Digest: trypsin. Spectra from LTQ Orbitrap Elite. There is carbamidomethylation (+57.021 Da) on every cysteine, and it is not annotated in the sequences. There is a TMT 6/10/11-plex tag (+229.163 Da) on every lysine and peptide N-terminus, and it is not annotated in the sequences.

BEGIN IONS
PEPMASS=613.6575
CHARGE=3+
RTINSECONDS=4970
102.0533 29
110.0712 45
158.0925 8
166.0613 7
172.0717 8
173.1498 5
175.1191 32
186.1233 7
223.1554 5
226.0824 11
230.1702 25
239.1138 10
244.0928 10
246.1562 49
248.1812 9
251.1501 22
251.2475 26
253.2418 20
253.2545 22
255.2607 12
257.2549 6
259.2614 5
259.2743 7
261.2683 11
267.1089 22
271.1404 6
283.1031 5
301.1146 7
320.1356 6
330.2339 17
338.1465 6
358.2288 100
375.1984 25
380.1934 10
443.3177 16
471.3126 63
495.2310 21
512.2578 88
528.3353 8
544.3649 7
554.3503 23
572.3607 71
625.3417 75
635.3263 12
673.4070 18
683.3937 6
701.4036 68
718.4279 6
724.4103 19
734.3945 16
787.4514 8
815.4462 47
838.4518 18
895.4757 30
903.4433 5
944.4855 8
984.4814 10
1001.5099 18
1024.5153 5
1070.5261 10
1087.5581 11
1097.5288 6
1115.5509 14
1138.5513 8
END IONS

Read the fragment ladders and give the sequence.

The neutral mass calculated from the precursor m/z 613.6575 and charge 3+ is 1837.951 Da.

y ions read from the C-terminal end; the starting point is water plus a proton (19.018):
y1 175.1191: +156.1013 = R
y2 246.1562: +71.0371 = A
y3 375.1984: +129.0422 = E
y4 512.2578: +137.0594 = H
y5 625.3417: +113.0839 = L/I
y6 724.4103: +99.0686 = V
y7 838.4518: +114.0415 = N
y8 895.4757: +57.0239 = G
y9 1024.5153: +129.0396 = E
y10 1138.5513: +114.0360 = N
Gap between the last y ion and the whole peptide (MH+): 700.41 = a gap, not read here

From the N-terminus, the b series, with one proton (1.007) as its origin:
b1 358.2288: +357.2215 = Q with the terminal +229.16
b2 471.3126: +113.0838 = L/I
b3 572.3607: +101.0481 = T
b4 701.4036: +129.0429 = E
b5 815.4462: +114.0426 = N
b6 944.4855: +129.0393 = E
b7 1001.5099: +57.0244 = G
b8 1115.5509: +114.0410 = N

Matched to QLTENEGNVLHEAR, 1837.949 Da calc. The ladders do not distinguish L from I.

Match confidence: 90%
Fragment ions: 110.0712 = immonium H, 158.0925 = y1-NH3+, 172.0717 = internal GN, 175.1191 = y1+, 223.1554 = internal LH-CO, 226.0824 = internal EN-H2O, 230.1702 = whole tag, 239.1138 = internal HE-CO, 244.0928 = internal EN, 246.1562 = y2+, 251.1501 = internal LH, 267.1089 = internal HE, 271.1404 = internal GNV, 283.1031 = internal NEG-H2O, 301.1146 = internal NEG, 320.1356 = internal HEA-H2O, 330.2339 = a1+, 338.1465 = internal HEA, 358.2288 = b1+, 375.1984 = y3+, 380.1934 = internal LHE, 443.3177 = a2+, 471.3126 = b2+, 495.2310 = y4-NH3+, 512.2578 = y4+, 544.3649 = a3+, 554.3503 = b3-H2O+, 572.3607 = b3+, 625.3417 = y5+, 673.4070 = a4+, 683.3937 = b4-H2O+, 701.4036 = b4+, 724.4103 = y6+, 787.4514 = a5+, 815.4462 = b5+, 838.4518 = y7+, 895.4757 = y8+, 944.4855 = b6+, 984.4814 = b7-NH3+, 1001.5099 = b7+, 1024.5153 = y9+, 1087.5581 = a8+, 1115.5509 = b8+, 1138.5513 = y10+